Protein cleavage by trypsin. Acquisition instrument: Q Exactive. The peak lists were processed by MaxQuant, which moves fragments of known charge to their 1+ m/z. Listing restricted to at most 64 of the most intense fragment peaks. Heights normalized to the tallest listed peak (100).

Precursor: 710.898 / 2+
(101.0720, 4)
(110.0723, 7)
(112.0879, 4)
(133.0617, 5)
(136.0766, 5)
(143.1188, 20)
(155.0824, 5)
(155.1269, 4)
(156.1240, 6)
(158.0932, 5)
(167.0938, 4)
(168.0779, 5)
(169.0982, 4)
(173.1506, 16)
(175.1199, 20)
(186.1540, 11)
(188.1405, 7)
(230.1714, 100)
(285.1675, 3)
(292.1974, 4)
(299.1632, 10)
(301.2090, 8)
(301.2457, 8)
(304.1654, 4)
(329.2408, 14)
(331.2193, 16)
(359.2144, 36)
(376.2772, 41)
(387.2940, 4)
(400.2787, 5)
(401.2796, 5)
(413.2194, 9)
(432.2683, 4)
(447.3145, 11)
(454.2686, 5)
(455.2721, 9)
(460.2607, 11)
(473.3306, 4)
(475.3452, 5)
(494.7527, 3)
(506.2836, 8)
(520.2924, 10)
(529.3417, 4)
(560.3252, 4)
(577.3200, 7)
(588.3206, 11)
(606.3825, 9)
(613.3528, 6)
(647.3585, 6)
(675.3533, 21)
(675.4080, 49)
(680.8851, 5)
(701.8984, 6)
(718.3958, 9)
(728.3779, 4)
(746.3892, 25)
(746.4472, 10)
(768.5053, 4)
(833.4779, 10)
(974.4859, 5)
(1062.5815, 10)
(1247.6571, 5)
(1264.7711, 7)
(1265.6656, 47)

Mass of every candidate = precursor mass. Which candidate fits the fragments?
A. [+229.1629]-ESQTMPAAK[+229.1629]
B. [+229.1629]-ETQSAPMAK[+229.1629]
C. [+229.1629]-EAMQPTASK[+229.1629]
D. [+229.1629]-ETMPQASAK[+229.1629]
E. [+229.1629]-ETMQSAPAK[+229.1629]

B: [+229.1629]-ETQSAPMAK[+229.1629]. Matched b and y ions: 7 for A, 12 for B, 3 for C, 6 for D and 6 for E.

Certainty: very strong
Identified fragments: 101.0720 is immonium Q, 230.1714 is whole tag, 331.2193 is a1, 359.2144 is b1, 376.2772 is y1, 432.2683 is a2, 447.3145 is y2, 460.2607 is b2, 560.3252 is a3, 588.3206 is b3, 647.3585 is a4, 675.3533 is b4, 675.4080 is y4, 701.8984 is precursor-H2O²⁺, 718.3958 is a5, 728.3779 is b5-H2O, 746.3892 is b5, 746.4472 is y5, 833.4779 is y6, 974.4859 is b7, 1062.5815 is y8